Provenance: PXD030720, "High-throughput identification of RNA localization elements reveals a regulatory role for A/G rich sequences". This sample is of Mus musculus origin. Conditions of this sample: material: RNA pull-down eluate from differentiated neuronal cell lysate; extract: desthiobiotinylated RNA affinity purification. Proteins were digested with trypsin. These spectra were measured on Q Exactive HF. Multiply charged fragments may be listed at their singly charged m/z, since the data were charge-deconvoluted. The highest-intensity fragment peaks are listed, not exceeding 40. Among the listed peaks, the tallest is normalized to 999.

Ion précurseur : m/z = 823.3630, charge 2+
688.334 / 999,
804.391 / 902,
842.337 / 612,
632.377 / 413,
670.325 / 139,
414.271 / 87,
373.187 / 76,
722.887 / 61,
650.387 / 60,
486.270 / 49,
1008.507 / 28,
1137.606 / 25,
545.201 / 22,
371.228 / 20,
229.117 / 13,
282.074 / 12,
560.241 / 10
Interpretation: SMITFM(+15.99)DDLNM(+15.99)PAK
Reliability: 0.20
Also possible: SM(+15.99)ITFMDDLNM(+15.99)PAK [0.05]
Peak identities (best match): 804.391 y7, 842.337 b7, 229.117 int(DL)